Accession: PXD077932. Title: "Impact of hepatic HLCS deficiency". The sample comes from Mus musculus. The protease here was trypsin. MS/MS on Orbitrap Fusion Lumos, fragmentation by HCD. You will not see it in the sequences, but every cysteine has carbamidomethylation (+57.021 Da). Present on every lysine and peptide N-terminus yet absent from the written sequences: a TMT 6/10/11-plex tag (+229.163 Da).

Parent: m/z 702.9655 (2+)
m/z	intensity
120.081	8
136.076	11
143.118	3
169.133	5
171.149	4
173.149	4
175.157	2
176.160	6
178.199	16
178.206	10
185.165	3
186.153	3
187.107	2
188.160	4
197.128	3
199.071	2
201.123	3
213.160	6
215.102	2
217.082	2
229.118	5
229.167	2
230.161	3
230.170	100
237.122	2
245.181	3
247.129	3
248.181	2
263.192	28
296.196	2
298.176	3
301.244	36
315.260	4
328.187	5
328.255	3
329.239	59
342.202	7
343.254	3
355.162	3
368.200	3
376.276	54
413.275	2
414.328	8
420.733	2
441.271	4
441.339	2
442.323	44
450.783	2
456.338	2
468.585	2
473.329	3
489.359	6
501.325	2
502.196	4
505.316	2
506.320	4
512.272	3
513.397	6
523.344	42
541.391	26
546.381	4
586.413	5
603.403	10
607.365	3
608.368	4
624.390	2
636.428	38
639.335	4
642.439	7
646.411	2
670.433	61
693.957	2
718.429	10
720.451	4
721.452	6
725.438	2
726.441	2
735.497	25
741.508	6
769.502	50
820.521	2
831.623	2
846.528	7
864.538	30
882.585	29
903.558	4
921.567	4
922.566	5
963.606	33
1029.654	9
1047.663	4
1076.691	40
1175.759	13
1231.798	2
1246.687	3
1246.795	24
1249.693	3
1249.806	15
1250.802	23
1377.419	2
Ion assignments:
376.276,y1 +K
523.344,y2 +F
636.428,y3 +L
735.497,y4 +V
864.538,y5 +E
963.606,y6 +V
1076.691,y7 +I
329.239,b1 +V
442.323,b2 +I
541.391,b3 +V
670.433,b4 +E
769.502,b5 +V
882.585,b6 +L
1029.654,b7 +F
506.320,y2-17
846.528,y5-18
301.244,a1
414.328,a2
513.397,a3
642.439,a4
741.508,a5
693.957,precursor-18^2
185.165,int. IV-28
201.123,int. VE-28
213.160,int. IV
229.118,int. VE
328.187,int. VEV
342.202,int. IVE
441.271,int. IVEV
120.081,imm F
230.170,tag ion
Suggested sequence: VIVEVLFK
Est. probability: 99%
Other candidates: none
Mods: only the fixed ones | Molecular formula: C63[13C]8H119N11[15N]2O15 | Share of listed intensity explained: 69% | Bond coverage: 7 of 7 | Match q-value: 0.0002 | From protein: Acyl-coenzyme A synthetase ACSM1, mitochondrial (Acsm1, Q91VA0) | Taxon: Mus musculus
Likely co-fragmented peptide: LYTLVTYVPVTTFK [z=3] - b3 607.365, y3 624.390, b4 720.451, y4 725.438, y6 921.567